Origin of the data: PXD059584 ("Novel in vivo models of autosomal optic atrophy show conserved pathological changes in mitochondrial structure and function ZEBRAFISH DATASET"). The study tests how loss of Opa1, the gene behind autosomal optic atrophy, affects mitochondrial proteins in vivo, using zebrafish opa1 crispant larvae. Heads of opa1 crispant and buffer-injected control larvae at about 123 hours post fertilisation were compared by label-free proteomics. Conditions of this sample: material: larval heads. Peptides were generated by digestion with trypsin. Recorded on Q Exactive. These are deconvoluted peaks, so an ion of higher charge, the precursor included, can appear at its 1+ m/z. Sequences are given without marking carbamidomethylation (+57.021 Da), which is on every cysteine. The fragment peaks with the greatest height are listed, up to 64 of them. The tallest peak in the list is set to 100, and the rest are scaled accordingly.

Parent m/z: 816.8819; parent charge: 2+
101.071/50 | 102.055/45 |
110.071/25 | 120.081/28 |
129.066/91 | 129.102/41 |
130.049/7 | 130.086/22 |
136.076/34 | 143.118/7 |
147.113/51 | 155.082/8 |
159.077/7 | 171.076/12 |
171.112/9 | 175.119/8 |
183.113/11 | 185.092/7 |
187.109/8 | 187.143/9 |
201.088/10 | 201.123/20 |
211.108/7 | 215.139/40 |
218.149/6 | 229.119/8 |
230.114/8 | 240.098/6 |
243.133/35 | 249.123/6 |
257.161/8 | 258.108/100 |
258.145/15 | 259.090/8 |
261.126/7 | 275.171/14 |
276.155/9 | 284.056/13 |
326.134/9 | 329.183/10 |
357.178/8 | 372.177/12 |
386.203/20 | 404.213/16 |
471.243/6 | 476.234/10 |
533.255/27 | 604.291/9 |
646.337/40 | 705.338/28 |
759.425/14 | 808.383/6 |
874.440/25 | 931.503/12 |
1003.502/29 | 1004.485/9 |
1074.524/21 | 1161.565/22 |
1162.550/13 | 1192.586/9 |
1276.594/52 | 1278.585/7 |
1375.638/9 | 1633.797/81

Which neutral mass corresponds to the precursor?
1631.749 Da, the result of (m/z minus 1.00728) times 2.

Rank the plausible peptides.
- GAEVDSAEDILEEQK (0.99)

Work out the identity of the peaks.
a_2 = 101.071; imm. E = 102.055; b_2 = 129.066; y_1-H2O = 129.102; y_1-NH3 = 130.086; y_1 = 147.113; int. SA = 159.077; int. AE = 201.088; int. EV-CO = 201.123; int. EV-H2O = 211.108; int. LE-CO = 215.139; int. EV = 229.119; a_3 = 230.114; b_3-H2O = 240.098; int. LE = 243.133; y_2-H2O = 257.161; b_3 = 258.108; y_2-NH3 = 258.145; int. EE = 259.090; y_2 = 275.171; a_4 = 329.183; b_4 = 357.178; int. LEE = 372.177; y_3-H2O = 386.203; y_3 = 404.213; int. EDIL = 471.243; y_4 = 533.255; y_5 = 646.337; y_6 = 759.425; y_7 = 874.440; y_8 = 1003.502; y_9 = 1074.524; y_10 = 1161.565; y_11 = 1276.594

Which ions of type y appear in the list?
y1, y2, y3, y4, y5, y6, y7, y8, y9, y10 and y11.

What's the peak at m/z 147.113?
m/z 147.113, ion y_1, the last residue (K), charge 1+.

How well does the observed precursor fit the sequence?
Since the calculated m/z is 816.8836, the error works out to -2.1 ppm.

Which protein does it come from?
Uncharacterized protein si:ch211-266g18.10 isoform X1 (si:ch211-266g18.10, A0A8M9P0E4), residues 559 to 573.